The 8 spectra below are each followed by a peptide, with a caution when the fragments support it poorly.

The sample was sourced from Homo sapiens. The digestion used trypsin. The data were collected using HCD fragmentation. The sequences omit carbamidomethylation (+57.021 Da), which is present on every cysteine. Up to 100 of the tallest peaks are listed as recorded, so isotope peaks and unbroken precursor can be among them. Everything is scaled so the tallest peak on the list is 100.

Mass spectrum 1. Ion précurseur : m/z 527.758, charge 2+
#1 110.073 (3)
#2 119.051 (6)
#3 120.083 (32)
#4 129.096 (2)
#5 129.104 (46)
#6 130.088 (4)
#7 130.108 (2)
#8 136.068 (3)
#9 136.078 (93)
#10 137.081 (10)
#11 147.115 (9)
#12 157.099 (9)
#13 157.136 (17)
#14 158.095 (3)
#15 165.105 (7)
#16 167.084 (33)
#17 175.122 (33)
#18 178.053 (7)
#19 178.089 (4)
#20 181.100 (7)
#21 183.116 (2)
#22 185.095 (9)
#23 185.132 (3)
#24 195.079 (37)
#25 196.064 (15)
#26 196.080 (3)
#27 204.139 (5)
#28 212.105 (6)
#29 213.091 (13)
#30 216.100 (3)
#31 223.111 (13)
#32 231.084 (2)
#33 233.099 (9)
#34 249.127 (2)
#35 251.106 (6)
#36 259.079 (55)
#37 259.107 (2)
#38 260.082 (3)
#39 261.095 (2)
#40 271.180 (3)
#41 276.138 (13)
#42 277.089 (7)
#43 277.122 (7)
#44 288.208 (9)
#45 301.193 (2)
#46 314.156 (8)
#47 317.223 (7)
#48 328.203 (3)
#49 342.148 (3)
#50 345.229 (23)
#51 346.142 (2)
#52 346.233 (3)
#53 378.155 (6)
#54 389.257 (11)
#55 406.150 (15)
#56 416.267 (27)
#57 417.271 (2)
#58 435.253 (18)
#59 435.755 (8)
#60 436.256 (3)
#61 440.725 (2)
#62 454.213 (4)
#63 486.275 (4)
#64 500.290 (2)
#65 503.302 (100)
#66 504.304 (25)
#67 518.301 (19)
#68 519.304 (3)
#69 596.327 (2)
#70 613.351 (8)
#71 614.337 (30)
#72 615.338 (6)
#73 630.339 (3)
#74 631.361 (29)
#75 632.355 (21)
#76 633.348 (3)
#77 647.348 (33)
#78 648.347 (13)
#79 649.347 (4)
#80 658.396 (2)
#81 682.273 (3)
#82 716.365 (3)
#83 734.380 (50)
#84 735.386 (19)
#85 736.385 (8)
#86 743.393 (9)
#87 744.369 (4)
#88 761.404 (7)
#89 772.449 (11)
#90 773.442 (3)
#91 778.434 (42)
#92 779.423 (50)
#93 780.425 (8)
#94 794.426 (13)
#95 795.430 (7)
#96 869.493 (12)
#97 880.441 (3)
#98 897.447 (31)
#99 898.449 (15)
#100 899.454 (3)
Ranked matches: {"EM(+15.99)FQSAGIR": "almost certain, 99%"}
Observed mass: 1053.501 Da
Assignments: 175.122 (y1) | 288.208 (y2) | 345.229 (y3) | 416.267 (y4) | 503.302 (y5) | 631.361 (y6) | 778.434 (y7) | 277.089 (b2) | 158.095 (y1-NH3) | 271.180 (y2-NH3) | 328.203 (y3-NH3) | 486.275 (y5-NH3) | 613.351 (y6-H2O) | 614.337 (y6-NH3) | 761.404 (y7-NH3) | 213.091 (b2-CH4SO) | 259.079 (b2-H2O) | 406.150 (b3-H2O) | 216.100 (int. SAG) | 120.083 (F immonium) | 260.082 (b2-H2O M+1) | 346.233 (y3 M+1) | 417.271 (y4 M+1) | 504.304 (y5 M+1) | 615.338 (y6-NH3 M+1)

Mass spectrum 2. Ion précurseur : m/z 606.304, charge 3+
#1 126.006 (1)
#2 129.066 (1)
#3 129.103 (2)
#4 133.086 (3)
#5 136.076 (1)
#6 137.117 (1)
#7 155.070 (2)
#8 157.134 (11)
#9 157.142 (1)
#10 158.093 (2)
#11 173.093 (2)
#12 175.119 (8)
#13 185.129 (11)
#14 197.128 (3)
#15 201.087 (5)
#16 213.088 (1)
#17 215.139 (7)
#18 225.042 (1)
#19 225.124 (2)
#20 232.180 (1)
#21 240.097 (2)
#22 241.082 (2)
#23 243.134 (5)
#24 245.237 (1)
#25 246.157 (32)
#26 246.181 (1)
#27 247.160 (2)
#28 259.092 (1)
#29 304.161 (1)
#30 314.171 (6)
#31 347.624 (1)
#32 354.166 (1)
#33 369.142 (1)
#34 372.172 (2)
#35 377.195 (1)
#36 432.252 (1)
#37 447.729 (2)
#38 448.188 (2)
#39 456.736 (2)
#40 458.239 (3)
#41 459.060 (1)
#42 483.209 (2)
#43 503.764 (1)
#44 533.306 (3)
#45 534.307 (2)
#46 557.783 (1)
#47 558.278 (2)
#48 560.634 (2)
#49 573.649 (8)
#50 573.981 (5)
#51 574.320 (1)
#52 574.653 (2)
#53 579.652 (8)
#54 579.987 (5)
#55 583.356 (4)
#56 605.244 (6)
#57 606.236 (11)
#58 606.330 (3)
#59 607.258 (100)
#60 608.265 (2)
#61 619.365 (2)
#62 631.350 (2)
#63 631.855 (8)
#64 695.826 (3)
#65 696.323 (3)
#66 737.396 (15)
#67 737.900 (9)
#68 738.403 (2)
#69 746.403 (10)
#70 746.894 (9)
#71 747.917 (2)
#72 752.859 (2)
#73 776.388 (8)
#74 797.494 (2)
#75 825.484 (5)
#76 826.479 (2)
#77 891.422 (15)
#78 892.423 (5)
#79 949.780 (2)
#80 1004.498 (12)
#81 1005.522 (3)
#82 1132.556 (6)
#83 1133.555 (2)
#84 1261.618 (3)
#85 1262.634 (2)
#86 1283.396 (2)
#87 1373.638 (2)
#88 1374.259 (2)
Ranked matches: {"IAQ(+0.98)LEEQLDNETKER": "almost certain, 99%"}
Observed mass: 1815.890 Da
Assignments: 175.119 (y1) | 304.161 (y2) | 432.252 (y3) | 533.306 (y4) | 776.388 (y6) | 891.422 (y7) | 1004.498 (y8) | 1132.556 (y9) | 1261.618 (y10) | 695.826 (y11²⁺) | 185.129 (b2) | 314.171 (b3) | 158.093 (y1-NH3) | 557.783 (y9-H2O²⁺) | 558.278 (y9-NH3²⁺) | 1373.638 (y11-NH3) | 157.134 (a2) | 534.307 (y4 M+1) | 696.323 (y11²⁺ M+1) | 892.423 (y7 M+1) | 1133.555 (y9 M+1)

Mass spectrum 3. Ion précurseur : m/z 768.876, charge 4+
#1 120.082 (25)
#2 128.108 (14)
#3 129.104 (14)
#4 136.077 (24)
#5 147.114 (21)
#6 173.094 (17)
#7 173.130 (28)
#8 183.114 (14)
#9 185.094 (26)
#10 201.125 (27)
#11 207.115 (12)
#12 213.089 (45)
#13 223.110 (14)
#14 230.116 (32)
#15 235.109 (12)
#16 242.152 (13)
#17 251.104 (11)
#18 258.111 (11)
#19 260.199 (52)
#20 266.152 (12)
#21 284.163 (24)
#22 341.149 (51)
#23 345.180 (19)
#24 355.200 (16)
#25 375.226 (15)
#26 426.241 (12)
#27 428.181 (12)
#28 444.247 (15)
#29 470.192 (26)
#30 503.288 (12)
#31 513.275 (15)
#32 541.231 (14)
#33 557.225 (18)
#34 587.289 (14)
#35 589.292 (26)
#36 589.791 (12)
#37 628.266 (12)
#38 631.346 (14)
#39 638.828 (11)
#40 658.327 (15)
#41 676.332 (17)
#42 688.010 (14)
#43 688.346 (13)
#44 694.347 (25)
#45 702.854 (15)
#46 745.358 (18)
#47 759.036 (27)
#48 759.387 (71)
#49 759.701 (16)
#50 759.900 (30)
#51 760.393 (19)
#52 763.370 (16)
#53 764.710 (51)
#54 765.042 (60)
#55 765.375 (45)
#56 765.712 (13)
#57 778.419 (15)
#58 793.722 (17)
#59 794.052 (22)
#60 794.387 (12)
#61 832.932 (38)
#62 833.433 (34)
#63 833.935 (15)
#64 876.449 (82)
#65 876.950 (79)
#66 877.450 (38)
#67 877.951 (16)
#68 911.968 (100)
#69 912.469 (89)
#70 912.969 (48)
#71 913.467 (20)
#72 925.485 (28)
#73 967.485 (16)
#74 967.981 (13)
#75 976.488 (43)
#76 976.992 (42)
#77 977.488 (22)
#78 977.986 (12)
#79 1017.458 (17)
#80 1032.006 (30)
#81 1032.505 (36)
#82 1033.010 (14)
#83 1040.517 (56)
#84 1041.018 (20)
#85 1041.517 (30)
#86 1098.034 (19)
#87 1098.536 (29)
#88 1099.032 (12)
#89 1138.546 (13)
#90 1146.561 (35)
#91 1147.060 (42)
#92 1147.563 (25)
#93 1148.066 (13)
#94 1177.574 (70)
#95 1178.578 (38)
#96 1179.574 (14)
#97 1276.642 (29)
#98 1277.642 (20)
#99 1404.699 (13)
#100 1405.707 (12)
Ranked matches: {"VTTAASYSPDQEASFLQVHDFFQQDLK": "almost certain, 99%"}
Observed mass: 3071.475 Da
Assignments: 147.114 (y1) | 260.199 (y2) | 375.226 (y3) | 503.288 (y4) | 631.346 (y5) | 778.419 (y6) | 925.485 (y7) | 1040.517 (y8) | 1177.574 (y9) | 589.292 (y9²⁺) | 1276.642 (y10) | 638.828 (y10²⁺) | 1404.699 (y11) | 702.854 (y11²⁺) | 832.932 (y13²⁺) | 876.449 (y14²⁺) | 911.968 (y15²⁺) | 976.488 (y16²⁺) | 1098.034 (y18²⁺) | 1146.561 (y19²⁺) | 764.710 (y19³⁺) | 793.722 (y20³⁺) | 201.125 (b2) | 444.247 (b5) | 694.347 (b7) | 129.104 (y1-H2O) | 967.485 (y16-H2O²⁺) | 1032.006 (y17-NH3²⁺) | 183.114 (b2-H2O) | 284.163 (b3-H2O) | 355.200 (b4-H2O) | 426.241 (b5-H2O) | 513.275 (b6-H2O) | 676.332 (b7-H2O) | 763.370 (b8-H2O) | 173.130 (a2) | 173.094 (int. TA) | 185.094 (int. SP) | 207.115 (int. SF-CO) | 213.089 (int. PD) | 223.110 (int. SY-CO) | 230.116 (int. AAS) | 235.109 (int. SF) | 242.152 (int. LQ) | 251.104 (int. SY) | 258.111 (int. QE) | 341.149 (int. PDQ) | 345.180 (int. TTAA) | 428.181 (int. SPDQ) | 470.192 (int. PDQE) | 541.231 (int. PDQEA) | 628.266 (int. PDQEAS) | 120.082 (F immonium) | 136.077 (Y immonium) | 589.791 (y9²⁺ M+1) | 765.042 (y19³⁺ M+1) | 765.375 (y19³⁺ M+2) | 765.712 (y19³⁺ M+3) | 794.052 (y20³⁺ M+1) | 794.387 (y20³⁺ M+2) | 833.433 (y13²⁺ M+1) | 833.935 (y13²⁺ M+2) | 876.950 (y14²⁺ M+1) | 877.450 (y14²⁺ M+2) | 877.951 (y14²⁺ M+3) | 912.469 (y15²⁺ M+1) | 912.969 (y15²⁺ M+2) | 913.467 (y15²⁺ M+3) | 967.981 (y16-H2O²⁺ M+1) | 976.992 (y16²⁺ M+1) | 977.488 (y16²⁺ M+2) | 977.986 (y16²⁺ M+3) | 1032.505 (y17-NH3²⁺ M+1) | 1033.010 (y17-NH3²⁺ M+2) | 1041.517 (y8 M+1) | 1098.536 (y18²⁺ M+1) | 1099.032 (y18²⁺ M+2) | 1147.060 (y19²⁺ M+1) | 1147.563 (y19²⁺ M+2) | 1148.066 (y19²⁺ M+3) | 1178.578 (y9 M+1) | 1179.574 (y9 M+2) | 1277.642 (y10 M+1) | 1405.707 (y11 M+1)

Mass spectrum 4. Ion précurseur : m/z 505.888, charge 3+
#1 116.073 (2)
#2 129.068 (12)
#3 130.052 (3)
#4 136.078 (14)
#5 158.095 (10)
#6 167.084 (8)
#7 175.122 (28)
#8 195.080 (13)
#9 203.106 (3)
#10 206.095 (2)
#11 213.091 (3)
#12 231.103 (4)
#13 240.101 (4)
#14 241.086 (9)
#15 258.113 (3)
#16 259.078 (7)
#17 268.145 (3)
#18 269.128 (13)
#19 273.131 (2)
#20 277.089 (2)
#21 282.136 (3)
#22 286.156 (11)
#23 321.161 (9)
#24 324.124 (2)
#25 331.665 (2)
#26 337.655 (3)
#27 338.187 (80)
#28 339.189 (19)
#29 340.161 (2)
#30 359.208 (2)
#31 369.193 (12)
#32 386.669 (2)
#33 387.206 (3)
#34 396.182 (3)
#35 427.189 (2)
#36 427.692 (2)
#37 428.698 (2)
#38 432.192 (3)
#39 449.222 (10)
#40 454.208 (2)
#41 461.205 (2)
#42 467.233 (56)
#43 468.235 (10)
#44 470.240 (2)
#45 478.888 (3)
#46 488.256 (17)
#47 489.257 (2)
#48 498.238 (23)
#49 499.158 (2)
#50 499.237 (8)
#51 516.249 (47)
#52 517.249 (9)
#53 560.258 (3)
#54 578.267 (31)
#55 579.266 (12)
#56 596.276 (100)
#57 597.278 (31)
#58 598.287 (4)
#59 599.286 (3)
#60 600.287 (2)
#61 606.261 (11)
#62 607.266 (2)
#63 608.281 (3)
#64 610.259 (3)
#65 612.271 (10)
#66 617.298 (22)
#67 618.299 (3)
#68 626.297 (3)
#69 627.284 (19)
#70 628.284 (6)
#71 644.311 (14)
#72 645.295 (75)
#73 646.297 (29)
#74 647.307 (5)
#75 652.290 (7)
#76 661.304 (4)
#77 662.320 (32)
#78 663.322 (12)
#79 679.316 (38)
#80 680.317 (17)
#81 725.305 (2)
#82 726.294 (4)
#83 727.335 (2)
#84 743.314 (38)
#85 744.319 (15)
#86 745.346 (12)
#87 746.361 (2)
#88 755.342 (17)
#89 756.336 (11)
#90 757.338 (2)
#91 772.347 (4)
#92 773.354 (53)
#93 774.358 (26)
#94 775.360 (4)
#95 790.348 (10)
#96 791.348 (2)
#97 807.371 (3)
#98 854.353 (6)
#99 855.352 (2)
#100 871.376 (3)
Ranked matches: {"ERTEEQM(+15.99)EEYR": "almost certain, 99%"}
Observed mass: 1514.642 Da
Assignments: 175.122 (y1) | 338.187 (y2) | 467.233 (y3) | 596.276 (y4) | 743.314 (y5) | 871.376 (y6) | 286.156 (b2) | 387.206 (b3) | 516.249 (b4) | 645.295 (b5) | 773.354 (b6) | 158.095 (y1-NH3) | 321.161 (y2-NH3) | 449.222 (y3-H2O) | 578.267 (y4-H2O) | 679.316 (y5-CH4SO) | 725.305 (y5-H2O) | 726.294 (y5-NH3) | 807.371 (y6-CH4SO) | 854.353 (y6-NH3) | 427.189 (y6-H2O²⁺) | 268.145 (b2-H2O) | 269.128 (b2-NH3) | 369.193 (b3-H2O) | 498.238 (b4-H2O) | 627.284 (b5-H2O) | 755.342 (b6-H2O) | 359.208 (a3) | 488.256 (a4) | 617.298 (a5) | 203.106 (int. TE-CO) | 213.091 (int. TE-H2O) | 231.103 (int. TE) | 240.101 (int. EQ-H2O) | 258.113 (int. EQ) | 259.078 (int. M(+15.99)E-H2O) | 277.089 (int. M(+15.99)E) | 136.078 (Y immonium) | 339.189 (y2 M+1) | 427.692 (y6-H2O²⁺ M+1) | 468.235 (y3 M+1) | 489.257 (a4 M+1) | 499.237 (b4-H2O M+1) | 517.249 (b4 M+1) | 579.266 (y4-H2O M+1) | 597.278 (y4 M+1) | 598.287 (y4 M+2) | 599.286 (y4 M+3) | 618.299 (a5 M+1) | 628.284 (b5-H2O M+1) | 646.297 (b5 M+1) | 680.317 (y5-CH4SO M+1) | 744.319 (y5 M+1) | 774.358 (b6 M+1) | 775.360 (b6 M+2) | 855.352 (y6-NH3 M+1)

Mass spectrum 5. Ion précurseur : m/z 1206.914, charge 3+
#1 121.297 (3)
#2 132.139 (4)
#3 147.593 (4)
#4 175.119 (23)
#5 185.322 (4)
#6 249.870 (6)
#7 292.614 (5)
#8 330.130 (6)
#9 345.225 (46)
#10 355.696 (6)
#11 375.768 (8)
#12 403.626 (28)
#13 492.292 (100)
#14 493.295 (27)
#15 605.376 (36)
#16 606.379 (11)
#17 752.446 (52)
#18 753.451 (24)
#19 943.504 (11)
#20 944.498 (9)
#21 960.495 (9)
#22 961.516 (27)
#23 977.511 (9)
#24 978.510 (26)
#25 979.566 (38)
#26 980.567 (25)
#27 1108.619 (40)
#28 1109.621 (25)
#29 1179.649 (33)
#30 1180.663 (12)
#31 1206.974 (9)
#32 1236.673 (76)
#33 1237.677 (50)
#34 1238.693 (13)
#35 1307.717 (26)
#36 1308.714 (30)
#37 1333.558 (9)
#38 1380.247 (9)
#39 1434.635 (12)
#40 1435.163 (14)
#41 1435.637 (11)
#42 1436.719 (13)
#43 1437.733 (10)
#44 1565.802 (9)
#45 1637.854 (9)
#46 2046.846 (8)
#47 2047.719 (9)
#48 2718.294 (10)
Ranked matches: {"FMLNGALTIGTMDGANVEM(+15.99)AEEAGAENLFIFGLR": "about even, 50%", "FMLNGALTIGTM(+15.99)DGANVEMAEEAGAENLFIFGLR": "about even, 40%"}
Same sequence; the site is what is uncertain.
Observed mass: 3617.720 Da
Assignments, taking the likeliest candidate: 175.119 (y1) | 345.225 (y3) | 492.292 (y4) | 605.376 (y5) | 752.446 (y6) | 979.566 (y8) | 1108.619 (y9) | 1179.649 (y10) | 1236.673 (y11) | 1307.717 (y12) | 1565.802 (y14) | 961.516 (b9) | 943.504 (b9-H2O) | 330.130 (int. AEE) | 493.295 (y4 M+1) | 606.379 (y5 M+1) | 753.451 (y6 M+1) | 980.567 (y8 M+1) | 1109.621 (y9 M+1) | 1237.677 (y11 M+1) | 1308.714 (y12 M+1)

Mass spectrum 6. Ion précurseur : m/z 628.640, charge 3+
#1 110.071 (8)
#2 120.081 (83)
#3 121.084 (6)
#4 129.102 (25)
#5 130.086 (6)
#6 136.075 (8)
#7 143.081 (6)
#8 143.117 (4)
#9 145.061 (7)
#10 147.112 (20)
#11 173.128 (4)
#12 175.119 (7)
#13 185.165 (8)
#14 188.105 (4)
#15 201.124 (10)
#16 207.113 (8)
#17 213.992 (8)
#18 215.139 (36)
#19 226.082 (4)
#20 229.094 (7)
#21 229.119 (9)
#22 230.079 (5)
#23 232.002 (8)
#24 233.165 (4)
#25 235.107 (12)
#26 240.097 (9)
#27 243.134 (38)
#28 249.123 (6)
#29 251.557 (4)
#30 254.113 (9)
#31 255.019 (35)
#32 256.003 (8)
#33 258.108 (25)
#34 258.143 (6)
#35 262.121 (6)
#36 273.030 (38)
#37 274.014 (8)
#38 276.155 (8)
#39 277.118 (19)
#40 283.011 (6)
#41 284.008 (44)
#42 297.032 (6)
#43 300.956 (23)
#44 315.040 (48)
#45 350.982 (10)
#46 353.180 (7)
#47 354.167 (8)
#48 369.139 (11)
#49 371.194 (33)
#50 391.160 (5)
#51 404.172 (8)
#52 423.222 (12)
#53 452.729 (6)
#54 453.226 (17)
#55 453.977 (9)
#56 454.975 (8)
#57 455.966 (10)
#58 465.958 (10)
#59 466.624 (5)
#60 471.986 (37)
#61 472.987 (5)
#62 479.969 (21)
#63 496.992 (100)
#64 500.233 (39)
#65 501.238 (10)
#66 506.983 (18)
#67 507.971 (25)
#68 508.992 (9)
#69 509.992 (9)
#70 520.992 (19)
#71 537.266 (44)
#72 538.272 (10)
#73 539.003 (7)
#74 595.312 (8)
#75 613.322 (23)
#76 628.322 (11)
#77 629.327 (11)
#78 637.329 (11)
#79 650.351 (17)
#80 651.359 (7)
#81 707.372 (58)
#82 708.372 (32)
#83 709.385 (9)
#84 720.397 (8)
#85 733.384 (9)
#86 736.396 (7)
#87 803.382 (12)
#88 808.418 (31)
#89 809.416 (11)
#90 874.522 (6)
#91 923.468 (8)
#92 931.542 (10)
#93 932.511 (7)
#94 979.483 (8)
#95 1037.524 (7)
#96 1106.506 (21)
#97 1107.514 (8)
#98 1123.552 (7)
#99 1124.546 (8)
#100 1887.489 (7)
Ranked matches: {"LEQELFSGGNTGINFEK with an M+1 precursor": "more likely than not, 80%", "LEQELFSGGN(+0.98)TGINFEK": "less likely, 5%"}
A deamidated peptide is hard to tell from a heavier isotope of the unmodified one.
Observed mass: 1882.898 Da (M+1 peak)
Assignments, taking the likeliest candidate: 147.112 (y1) | 276.155 (y2) | 423.222 (y3) | 537.266 (y4) | 650.351 (y5) | 707.372 (y6) | 808.418 (y7) | 979.483 (y9) | 243.134 (b2) | 371.194 (b3) | 500.233 (b4) | 613.322 (b5) | 129.102 (y1-H2O) | 130.086 (y1-NH3) | 258.143 (y2-H2O) | 452.729 (y8-H2O²⁺) | 453.226 (y8-NH3²⁺) | 1106.506 (y11-NH3) | 353.180 (b3-H2O) | 354.167 (b3-NH3) | 595.312 (b5-H2O) | 215.139 (a2) | 229.094 (int. GGN) | 391.160 (int. NFE) | 120.081 (F immonium) | 121.084 (F immonium M+1) | 501.238 (b4 M+1) | 538.272 (y4 M+1) | 651.359 (y5 M+1) | 708.372 (y6 M+1) | 809.416 (y7 M+1) | 1107.514 (y11-NH3 M+1)

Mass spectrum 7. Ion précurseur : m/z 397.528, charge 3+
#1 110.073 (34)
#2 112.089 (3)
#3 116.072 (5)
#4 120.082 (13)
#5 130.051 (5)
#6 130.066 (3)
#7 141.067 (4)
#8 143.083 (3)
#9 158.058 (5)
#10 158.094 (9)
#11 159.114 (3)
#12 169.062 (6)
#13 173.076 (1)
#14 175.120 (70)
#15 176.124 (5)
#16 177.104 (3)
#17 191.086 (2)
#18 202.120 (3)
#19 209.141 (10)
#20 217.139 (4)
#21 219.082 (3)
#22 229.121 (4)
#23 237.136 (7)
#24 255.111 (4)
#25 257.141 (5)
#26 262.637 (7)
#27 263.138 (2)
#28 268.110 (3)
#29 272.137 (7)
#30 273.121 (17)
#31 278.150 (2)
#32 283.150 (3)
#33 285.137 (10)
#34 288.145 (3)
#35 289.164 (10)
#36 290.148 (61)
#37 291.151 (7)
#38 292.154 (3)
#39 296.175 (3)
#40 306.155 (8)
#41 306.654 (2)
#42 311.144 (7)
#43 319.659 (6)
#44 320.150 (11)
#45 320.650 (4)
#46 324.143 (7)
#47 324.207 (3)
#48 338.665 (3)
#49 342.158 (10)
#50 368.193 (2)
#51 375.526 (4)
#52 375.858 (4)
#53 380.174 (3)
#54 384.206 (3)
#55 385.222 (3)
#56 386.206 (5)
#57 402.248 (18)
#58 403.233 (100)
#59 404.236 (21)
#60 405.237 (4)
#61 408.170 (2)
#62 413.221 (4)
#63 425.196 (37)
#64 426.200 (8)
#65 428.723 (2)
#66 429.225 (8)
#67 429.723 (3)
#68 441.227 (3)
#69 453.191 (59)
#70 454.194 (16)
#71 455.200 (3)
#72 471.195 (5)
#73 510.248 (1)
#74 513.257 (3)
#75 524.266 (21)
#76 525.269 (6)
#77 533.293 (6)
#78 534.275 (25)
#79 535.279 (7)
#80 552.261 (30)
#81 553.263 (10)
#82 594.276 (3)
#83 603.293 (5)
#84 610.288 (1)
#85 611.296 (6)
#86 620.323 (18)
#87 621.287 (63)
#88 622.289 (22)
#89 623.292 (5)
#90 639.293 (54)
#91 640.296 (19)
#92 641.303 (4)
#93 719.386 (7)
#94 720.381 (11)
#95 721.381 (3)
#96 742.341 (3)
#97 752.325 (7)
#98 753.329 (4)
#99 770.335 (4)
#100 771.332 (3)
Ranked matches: {"EGFHVSMLN(+0.98)R": "almost certain, 99%"}
Observed mass: 1189.562 Da
Assignments: 175.120 (y1) | 290.148 (y2) | 403.233 (y3) | 202.120 (y3²⁺) | 534.275 (y4) | 720.381 (y6) | 429.225 (y7²⁺) | 158.094 (y1-NH3) | 272.137 (y2-H2O) | 273.121 (y2-NH3) | 385.222 (y3-H2O) | 386.206 (y3-NH3) | 603.293 (y5-H2O) | 169.062 (b2-H2O) | 453.191 (b4-H2O) | 552.261 (b5-H2O) | 639.293 (b6-H2O) | 320.150 (b6-H2O²⁺) | 770.335 (b7-H2O) | 191.086 (int. SM-CO) | 209.141 (int. HV-CO) | 219.082 (int. SM) | 229.121 (int. LN(+0.98)) | 237.136 (int. HV) | 257.141 (int. FH-CO) | 285.137 (int. FH) | 342.158 (int. GFH) | 384.206 (int. FHV) | 441.227 (int. GFHV) | 110.073 (H immonium) | 112.089 (R-NH3 immonium) | 120.082 (F immonium) | 176.124 (y1 M+1) | 291.151 (y2 M+1) | 320.650 (b6-H2O²⁺ M+1) | 404.236 (y3 M+1) | 405.237 (y3 M+2) | 429.723 (y7²⁺ M+1) | 454.194 (b4-H2O M+1) | 455.200 (b4-H2O M+2) | 535.279 (y4 M+1) | 553.263 (b5-H2O M+1) | 640.296 (b6-H2O M+1) | 641.303 (b6-H2O M+2) | 721.381 (y6 M+1) | 771.332 (b7-H2O M+1)

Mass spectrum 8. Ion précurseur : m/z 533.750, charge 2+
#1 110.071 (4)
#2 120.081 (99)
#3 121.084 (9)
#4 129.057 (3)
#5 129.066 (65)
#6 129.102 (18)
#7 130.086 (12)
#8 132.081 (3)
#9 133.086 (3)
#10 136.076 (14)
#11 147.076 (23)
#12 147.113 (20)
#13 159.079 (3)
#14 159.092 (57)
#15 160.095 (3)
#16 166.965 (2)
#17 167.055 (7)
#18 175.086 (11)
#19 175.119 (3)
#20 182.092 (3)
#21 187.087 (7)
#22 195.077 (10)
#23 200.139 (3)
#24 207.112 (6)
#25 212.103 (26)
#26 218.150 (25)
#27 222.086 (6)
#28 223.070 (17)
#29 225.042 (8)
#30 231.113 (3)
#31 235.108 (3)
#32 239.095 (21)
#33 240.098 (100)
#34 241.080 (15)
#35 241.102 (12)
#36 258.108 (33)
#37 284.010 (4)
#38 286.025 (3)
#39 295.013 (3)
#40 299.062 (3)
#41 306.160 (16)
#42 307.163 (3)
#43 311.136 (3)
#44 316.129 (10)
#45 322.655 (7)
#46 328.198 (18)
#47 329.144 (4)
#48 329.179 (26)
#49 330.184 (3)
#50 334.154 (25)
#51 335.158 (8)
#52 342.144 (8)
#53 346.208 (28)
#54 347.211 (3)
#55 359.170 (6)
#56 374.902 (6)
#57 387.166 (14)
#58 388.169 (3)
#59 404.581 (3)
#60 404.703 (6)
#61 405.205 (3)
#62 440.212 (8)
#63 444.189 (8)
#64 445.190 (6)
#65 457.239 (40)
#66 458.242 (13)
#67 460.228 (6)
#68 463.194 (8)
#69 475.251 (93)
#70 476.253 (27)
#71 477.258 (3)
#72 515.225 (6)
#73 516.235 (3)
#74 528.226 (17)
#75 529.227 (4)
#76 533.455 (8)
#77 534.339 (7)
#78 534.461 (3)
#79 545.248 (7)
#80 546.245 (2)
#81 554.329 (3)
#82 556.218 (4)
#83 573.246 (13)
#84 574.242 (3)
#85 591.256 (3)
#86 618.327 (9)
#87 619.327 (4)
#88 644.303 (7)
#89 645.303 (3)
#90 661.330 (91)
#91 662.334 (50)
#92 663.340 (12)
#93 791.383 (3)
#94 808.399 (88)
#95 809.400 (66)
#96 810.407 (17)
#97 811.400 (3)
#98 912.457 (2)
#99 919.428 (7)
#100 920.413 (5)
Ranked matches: {"EQFWEQAK with an M+1 precursor": "highly likely, 90%"}
Observed mass: 1065.485 Da (M+1 peak)
Assignments: 147.113 (y1) | 218.150 (y2) | 346.208 (y3) | 475.251 (y4) | 661.330 (y5) | 808.399 (y6) | 404.703 (y6²⁺) | 258.108 (b2) | 591.256 (b4) | 129.102 (y1-H2O) | 130.086 (y1-NH3) | 200.139 (y2-H2O) | 328.198 (y3-H2O) | 329.179 (y3-NH3) | 457.239 (y4-H2O) | 644.303 (y5-NH3) | 322.655 (y5-NH3²⁺) | 919.428 (y7-NH3) | 240.098 (b2-H2O) | 241.080 (b2-NH3) | 387.166 (b3-H2O) | 573.246 (b4-H2O) | 306.160 (int. FW-CO) | 311.136 (int. EQA-H2O) | 316.129 (int. WE) | 329.144 (int. EQA) | 334.154 (int. FW) | 444.189 (int. WEQ) | 463.194 (int. FWE) | 515.225 (int. WEQA) | 120.081 (F immonium) | 159.092 (W immonium) | 121.084 (F immonium M+1) | 160.095 (W immonium M+1) | 241.102 (b2-H2O M+1) | 307.163 (int. FW-CO M+1) | 330.184 (y3-NH3 M+1) | 335.158 (int. FW M+1) | 347.211 (y3 M+1) | 388.169 (b3-H2O M+1) | 405.205 (y6²⁺ M+1) | 458.242 (y4-H2O M+1) | 476.253 (y4 M+1) | 477.258 (y4 M+2) | 645.303 (y5-NH3 M+1) | 662.334 (y5 M+1) | 663.340 (y5 M+2) | 809.400 (y6 M+1) | 810.407 (y6 M+2)